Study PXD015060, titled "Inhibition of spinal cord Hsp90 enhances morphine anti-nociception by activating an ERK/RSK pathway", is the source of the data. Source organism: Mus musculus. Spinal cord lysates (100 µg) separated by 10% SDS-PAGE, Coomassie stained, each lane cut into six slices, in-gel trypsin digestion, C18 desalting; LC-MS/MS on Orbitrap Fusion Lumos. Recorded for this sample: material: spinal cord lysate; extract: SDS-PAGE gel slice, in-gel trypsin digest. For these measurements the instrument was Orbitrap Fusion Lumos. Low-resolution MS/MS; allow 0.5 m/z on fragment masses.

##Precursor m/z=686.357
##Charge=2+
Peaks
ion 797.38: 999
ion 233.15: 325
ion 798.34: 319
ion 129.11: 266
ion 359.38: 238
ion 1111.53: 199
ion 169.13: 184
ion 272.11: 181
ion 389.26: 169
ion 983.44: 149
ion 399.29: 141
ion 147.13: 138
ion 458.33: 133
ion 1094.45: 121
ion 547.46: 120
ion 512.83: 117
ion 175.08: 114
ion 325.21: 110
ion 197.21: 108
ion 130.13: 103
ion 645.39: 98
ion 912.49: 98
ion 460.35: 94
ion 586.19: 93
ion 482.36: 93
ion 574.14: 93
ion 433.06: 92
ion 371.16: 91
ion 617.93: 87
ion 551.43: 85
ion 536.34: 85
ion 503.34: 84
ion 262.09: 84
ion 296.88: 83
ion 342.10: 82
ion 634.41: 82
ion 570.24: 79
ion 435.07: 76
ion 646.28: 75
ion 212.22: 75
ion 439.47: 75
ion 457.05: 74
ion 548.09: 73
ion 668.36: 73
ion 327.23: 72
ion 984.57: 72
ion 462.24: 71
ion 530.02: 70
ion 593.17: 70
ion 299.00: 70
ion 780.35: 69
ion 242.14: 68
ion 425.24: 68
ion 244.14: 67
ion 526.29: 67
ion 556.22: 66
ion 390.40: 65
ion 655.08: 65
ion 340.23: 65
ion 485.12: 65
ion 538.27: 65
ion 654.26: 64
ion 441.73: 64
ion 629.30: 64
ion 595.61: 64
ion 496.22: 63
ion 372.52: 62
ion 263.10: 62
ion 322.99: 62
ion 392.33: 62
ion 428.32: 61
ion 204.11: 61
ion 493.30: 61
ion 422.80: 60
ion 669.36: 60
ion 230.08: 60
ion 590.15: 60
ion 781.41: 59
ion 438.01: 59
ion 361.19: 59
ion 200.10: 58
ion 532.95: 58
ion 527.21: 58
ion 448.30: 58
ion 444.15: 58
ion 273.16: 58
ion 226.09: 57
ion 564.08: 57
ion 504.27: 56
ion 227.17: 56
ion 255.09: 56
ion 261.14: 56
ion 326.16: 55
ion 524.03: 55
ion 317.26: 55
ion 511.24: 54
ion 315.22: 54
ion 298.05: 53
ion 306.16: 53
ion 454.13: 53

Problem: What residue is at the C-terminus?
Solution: R, that is, arginine.

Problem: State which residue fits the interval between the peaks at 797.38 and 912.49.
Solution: It works out to 115.11, which fits aspartate (D) (residue mass 115.03).

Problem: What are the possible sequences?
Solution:
* M(+15.99)LQADPNKVSPR 0.99

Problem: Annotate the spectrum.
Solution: {"y1": 175.08, "a2": 233.15, "y2-NH3": 255.09, "b2": 261.14, "y2": 272.11, "y3-NH3": 342.10, "a3": 361.19, "b3-H2O": 371.16, "b3": 389.26, "y7++": 399.29, "y4": 458.33, "y5": 586.19, "b6-H2O": 654.26, "y7": 797.38, "y7 13C": 798.34, "y8": 912.49, "y9": 983.44, "y9 13C": 984.57, "y10": 1111.53}

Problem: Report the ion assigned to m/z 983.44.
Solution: It is y9 at m/z 983.44: the last 9 residues (ADPNKVSPR), charge 1+.

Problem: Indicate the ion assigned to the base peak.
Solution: Ion y7 is the peak at m/z 797.38: the last 7 residues (PNKVSPR), charge 1+.

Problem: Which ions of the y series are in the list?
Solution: y1, y2, y4, y5, y7, y8, y9 and y10.

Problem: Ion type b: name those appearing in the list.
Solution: b2 and b3.